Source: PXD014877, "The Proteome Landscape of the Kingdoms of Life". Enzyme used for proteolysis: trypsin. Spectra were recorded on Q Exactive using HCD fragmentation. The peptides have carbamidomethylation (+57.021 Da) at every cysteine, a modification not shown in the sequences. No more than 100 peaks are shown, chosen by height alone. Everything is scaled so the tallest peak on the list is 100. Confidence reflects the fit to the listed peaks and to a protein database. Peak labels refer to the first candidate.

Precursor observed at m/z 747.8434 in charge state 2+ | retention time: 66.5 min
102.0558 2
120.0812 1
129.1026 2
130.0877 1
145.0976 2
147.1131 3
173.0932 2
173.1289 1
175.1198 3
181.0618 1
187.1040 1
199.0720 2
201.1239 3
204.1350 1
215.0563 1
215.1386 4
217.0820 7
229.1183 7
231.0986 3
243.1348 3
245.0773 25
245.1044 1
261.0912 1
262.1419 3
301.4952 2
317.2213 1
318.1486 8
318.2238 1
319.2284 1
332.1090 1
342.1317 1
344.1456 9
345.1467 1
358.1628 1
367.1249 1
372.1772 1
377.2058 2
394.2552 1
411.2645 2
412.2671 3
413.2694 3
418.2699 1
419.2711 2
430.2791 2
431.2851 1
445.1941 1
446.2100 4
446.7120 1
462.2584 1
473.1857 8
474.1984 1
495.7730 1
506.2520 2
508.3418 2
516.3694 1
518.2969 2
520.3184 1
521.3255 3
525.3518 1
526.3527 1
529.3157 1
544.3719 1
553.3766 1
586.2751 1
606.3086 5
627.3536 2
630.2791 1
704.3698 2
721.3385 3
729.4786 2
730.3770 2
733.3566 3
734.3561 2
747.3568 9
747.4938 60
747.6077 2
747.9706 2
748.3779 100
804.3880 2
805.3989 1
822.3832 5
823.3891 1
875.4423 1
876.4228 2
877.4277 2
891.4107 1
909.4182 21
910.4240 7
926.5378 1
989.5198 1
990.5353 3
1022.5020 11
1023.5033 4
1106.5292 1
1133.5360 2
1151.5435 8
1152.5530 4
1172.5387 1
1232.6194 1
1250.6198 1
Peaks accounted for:
y1 +K: 147.1131
y2 +D: 262.1419
y4 +TV: 462.2584
y6 +GS: 606.3086
y7 +D: 721.3385
y8 +T: 822.3832
y9 +S: 909.4182
y10 +I: 1022.5020
y11 +E: 1151.5435
y12 +V: 1250.6198
b2 +DE: 245.0773
b3 +V: 344.1456
b4 +E: 473.1857
b5 +I: 586.2751
y1-H2O: 129.1026
y1-NH3: 130.0877
y9-H2O: 891.4107
y9-H2O(2+): 446.2100
y11-H2O: 1133.5360
y12-H2O: 1232.6194
a2: 217.0820
a4: 445.1941
int IS-CO: 173.1289
int IS: 201.1239
int EI-CO: 215.1386
int EV: 229.1183
int EI: 243.1348
int EVE: 358.1628
immonium E: 102.0558
b3 iso1: 345.1467
y9-H2O(2+) iso1: 446.7120
y8 iso1: 823.3891
y9 iso1: 910.4240
y10 iso1: 1023.5033
y11 iso1: 1152.5530
Sequence: DEVEISTDGSTVDK
Probability: 0.99
Other contenders: none
Precursor error: -0.7 ppm
Intensity explained: 38%
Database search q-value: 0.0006
Species: Gallus gallus
Observed mass: 1493.672 Da
Residues the ladder does not order: D1-E2, G9-S10, T11-V12